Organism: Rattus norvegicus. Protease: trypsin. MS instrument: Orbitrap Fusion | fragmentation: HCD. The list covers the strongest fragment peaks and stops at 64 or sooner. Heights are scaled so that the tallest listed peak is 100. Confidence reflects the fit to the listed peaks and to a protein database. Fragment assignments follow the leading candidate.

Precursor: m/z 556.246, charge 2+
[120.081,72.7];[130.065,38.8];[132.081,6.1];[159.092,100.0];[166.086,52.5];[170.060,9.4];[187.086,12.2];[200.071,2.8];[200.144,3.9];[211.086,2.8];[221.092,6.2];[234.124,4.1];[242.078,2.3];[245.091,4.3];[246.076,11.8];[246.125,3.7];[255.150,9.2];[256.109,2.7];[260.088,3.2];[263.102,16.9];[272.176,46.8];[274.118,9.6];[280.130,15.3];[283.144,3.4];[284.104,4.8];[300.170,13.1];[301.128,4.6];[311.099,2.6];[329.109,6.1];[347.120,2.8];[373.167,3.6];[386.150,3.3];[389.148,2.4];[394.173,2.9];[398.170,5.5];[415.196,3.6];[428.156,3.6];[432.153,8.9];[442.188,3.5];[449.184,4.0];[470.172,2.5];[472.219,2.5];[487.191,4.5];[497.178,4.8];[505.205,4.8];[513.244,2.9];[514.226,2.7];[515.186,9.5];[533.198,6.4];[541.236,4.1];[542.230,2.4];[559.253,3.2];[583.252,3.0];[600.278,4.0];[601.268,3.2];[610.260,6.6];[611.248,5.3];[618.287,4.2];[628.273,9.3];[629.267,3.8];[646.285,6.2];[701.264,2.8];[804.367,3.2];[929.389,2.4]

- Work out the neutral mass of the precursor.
  By the relation M = (m/z − 1.00728) × 2, M is 1110.477 Da.

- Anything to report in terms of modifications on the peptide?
  No modification to report.

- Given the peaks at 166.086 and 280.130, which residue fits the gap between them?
  The step is 114.044; asparagine (N) has residue mass 114.043 and matches it.

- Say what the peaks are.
  y1 = 166.086 | y2 = 280.130 | b2 = 300.170 | b3 = 415.196 | b4 = 472.219 | b5 = 559.253 | b6 = 646.285 | y2-NH3 = 263.102 | y3-NH3 = 449.184 | b5-H2O = 541.236 | b6-H2O = 628.273 | b8-NH3 = 929.389 | a2 = 272.176 | a6 = 618.287 | int DGS-H2O = 242.078 | int SW-CO = 246.125 | int SW-H2O = 256.109 | int DGS = 260.088 | int SW = 274.118 | int WN = 301.128 | int DGSS = 347.120 | Imm-F = 120.081 | Imm-W = 159.092

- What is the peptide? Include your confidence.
  WIDGSSWNF - 0.99

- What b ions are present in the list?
  b2, b3, b4, b5 and b6.